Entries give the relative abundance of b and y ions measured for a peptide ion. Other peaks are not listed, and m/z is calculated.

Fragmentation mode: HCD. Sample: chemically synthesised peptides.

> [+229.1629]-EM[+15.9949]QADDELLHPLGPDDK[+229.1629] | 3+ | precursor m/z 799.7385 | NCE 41
352.195, 0.12 "y4^2+"
359.213, 0.30 "b1"
376.276, 1.00 "y1"
380.706, 0.06 "y5^2+"
485.774, 0.04 "y7^2+"
491.303, 0.56 "y2"
506.248, 0.09 "b2"
606.330, 0.18 "y3"
634.307, 0.13 "b3"
703.382, 0.29 "y4"
705.344, 0.08 "b4"
760.404, 0.64 "y5"
820.371, 0.09 "b5"
873.488, 0.16 "y6"
935.398, 0.19 "b6"
970.541, 0.30 "y7"
1064.440, 0.29 "b7"
1177.524, 0.11 "b8"
1290.609, 0.03 "b9"

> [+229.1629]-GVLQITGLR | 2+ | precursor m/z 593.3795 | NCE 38
175.119, 0.87 "y1"
287.192, 0.23 "b1"
288.203, 0.06 "y2"
345.224, 0.10 "y3"
386.260, 0.42 "b2"
446.272, 0.11 "y4"
499.344, 0.41 "b3"
559.356, 0.13 "y5"
627.403, 1.00 "b4"
687.415, 0.15 "y6"
740.487, 0.35 "b5"
800.499, 0.28 "y7"
841.534, 0.19 "b6"
898.556, 0.36 "b7"
899.567, 0.22 "y8"
1011.640, 0.14 "b8"

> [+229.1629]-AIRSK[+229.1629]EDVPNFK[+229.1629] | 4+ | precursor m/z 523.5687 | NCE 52
285.700, 0.10 "b3^2+"
301.207, 0.59 "b1"
338.899, 0.02 "b5^3+"
376.276, 1.00 "y1"
381.913, 0.24 "b6^3+"
414.291, 0.36 "b2"
420.255, 0.76 "b7^3+"
523.344, 0.48 "y2"
570.393, 0.03 "b3"
572.366, 0.08 "b6^2+"
629.880, 0.41 "b7^2+"
637.387, 0.33 "y3"
657.424, 0.18 "b4"
734.440, 0.21 "y4"
948.535, 0.05 "y6"
1258.752, 0.03 "b7"

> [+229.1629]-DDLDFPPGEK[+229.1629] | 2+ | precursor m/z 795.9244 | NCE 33
345.197, 0.14 "b1"
376.276, 0.25 "y1"
378.726, 0.05 "y5^2+"
460.224, 0.41 "b2"
505.318, 0.03 "y2"
562.340, 0.06 "y3"
573.308, 0.08 "b3"
659.393, 0.29 "y4"
688.335, 1.00 "b4"
756.445, 0.80 "y5"
835.404, 0.36 "b5"
903.514, 0.35 "y6"
932.456, 0.07 "b6"
1018.541, 0.05 "y7"
1131.625, 0.06 "y8"
1215.573, 0.04 "b9"
1246.652, 0.03 "y9"

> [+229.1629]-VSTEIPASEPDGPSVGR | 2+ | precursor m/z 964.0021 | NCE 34
175.119, 0.04 "y1"
232.140, 0.03 "y2"
329.239, 0.20 "b1"
331.209, 0.01 "y3"
416.271, 0.08 "b2"
515.294, 0.03 "y5"
517.318, 0.06 "b3"
572.315, 1.00 "y6"
646.361, 0.53 "b4"
759.445, 0.46 "b5"
784.395, 0.21 "y8"
856.498, 0.02 "b6"
913.437, 0.01 "y9"
927.535, 0.04 "b7"
1000.469, 0.02 "y10"
1014.567, 0.03 "b8"
1071.506, 0.02 "y11"
1143.609, 0.11 "b9"
1168.559, 0.35 "y12"
1281.643, 0.07 "y13"
1355.689, 0.15 "b11"
1410.686, 0.03 "y14"
1412.711, 0.01 "b12"
1511.734, 0.02 "y15"
1598.766, 0.06 "y16"

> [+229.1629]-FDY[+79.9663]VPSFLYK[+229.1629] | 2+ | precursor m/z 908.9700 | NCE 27
376.276, 0.45 "y1"
377.239, 0.22 "b1"
492.266, 0.54 "b2"
539.339, 0.31 "y2"
652.423, 0.21 "y3"
735.295, 0.16 "b3"
799.492, 0.13 "y4"
834.364, 0.83 "b4"
886.524, 0.07 "y5"
931.416, 0.05 "b5"
983.576, 1.00 "y6"
1018.448, 0.06 "b6"
1082.645, 0.10 "y7"
1165.517, 0.07 "b7"
1278.601, 0.14 "b8"
1325.674, 0.28 "y8"
1440.701, 0.13 "y9"
1441.664, 0.18 "b9"

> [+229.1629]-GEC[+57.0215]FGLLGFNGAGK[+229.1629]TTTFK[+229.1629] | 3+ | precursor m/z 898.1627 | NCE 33
376.276, 1.00 "y1"
620.887, 1.00 "y7^2+"
843.983, 1.00 "y12^2+"
893.439, 1.00 "b6"
900.525, 1.00 "y13^2+"

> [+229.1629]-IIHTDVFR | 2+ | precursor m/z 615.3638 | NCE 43
175.119, 0.82 "y1"
322.187, 0.16 "y2"
343.254, 0.85 "b1"
347.726, 0.15 "b4^2+"
387.698, 0.03 "y6^2+"
405.240, 0.76 "b5^2+"
421.256, 1.00 "y3"
454.774, 0.03 "b6^2+"
456.338, 0.75 "b2"
536.283, 0.09 "y4"
593.397, 0.16 "b3"
637.330, 0.17 "y5"
694.445, 0.04 "b4"
774.389, 0.16 "y6"
809.472, 0.32 "b5"
887.473, 0.18 "y7"
908.540, 0.03 "b6"

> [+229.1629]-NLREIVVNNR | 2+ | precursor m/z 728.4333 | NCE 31
175.119, 1.00 "y1"
289.162, 0.10 "y2"
344.213, 0.19 "b1"
403.205, 0.14 "y3"
457.297, 0.12 "b2"
477.800, 0.11 "b6^2+"
502.273, 0.09 "y4"
527.335, 0.16 "b7^2+"
556.830, 0.17 "y9^2+"
584.356, 0.21 "b8^2+"
601.342, 0.08 "y5"
613.398, 0.24 "b3"
641.377, 0.53 "b9^2+"
714.426, 0.46 "y6"
742.441, 0.18 "b4"
843.468, 0.39 "y7"
954.593, 0.13 "b6"
999.569, 0.07 "y8"
1053.662, 0.18 "b7"
1167.705, 0.25 "b8"
1281.748, 0.94 "b9"

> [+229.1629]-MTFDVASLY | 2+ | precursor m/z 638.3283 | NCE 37
182.081, 0.07 "y1"
295.165, 0.04 "y2"
361.211, 0.06 "b1"
462.258, 0.09 "b2"
609.327, 0.07 "b3"
724.354, 1.00 "b4"
823.422, 0.35 "b5"
894.459, 0.20 "b6"
981.491, 0.14 "b7"